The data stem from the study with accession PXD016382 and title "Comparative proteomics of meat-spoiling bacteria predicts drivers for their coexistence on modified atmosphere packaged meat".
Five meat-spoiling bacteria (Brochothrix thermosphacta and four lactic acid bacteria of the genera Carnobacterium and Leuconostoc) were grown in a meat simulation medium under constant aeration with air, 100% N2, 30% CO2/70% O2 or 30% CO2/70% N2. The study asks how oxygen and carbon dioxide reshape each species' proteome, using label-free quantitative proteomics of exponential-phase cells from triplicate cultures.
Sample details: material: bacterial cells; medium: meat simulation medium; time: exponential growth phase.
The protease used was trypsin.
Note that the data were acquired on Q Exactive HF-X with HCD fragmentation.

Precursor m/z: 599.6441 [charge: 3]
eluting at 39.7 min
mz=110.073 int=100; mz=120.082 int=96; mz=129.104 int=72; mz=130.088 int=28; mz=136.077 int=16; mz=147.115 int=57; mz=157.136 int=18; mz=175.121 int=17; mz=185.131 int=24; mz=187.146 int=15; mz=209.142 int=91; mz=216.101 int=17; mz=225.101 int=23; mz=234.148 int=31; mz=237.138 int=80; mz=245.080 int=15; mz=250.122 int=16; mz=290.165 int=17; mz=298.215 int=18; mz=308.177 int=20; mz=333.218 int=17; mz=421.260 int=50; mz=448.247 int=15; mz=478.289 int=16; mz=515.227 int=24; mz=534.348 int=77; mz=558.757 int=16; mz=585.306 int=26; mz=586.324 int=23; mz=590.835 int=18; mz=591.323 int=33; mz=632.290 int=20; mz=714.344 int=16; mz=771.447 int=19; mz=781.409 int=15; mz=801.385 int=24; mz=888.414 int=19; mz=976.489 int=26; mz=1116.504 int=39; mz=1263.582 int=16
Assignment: HVALLFGGNSSEHDVSK
Assignment confidence: 99%
Other possibilities: n/a
Chemical formula: C78H121N23O26; Bond coverage: 13 of 16; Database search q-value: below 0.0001; Order not fixed by the main ion series: H1-V2, G7-N9
Fragment matches: y1 (147.12), y2 (234.15), y3 (333.22), y4 (448.25), y5 (585.31), y6 (714.34), y7 (801.39), y8 (888.41), y11 (1116.50), y11(2+) (558.76), y12 (1263.58), y12(2+) (632.29), b2 (237.14), b3 (308.18), b4 (421.26), b5 (534.35), y1-18 (129.10), y1-17 (130.09), b3-18 (290.17), a2 (209.14), internal-AL-28 (157.14), internal-AL (185.13), internal-ALL (298.22), imm H (110.07), imm F (120.08)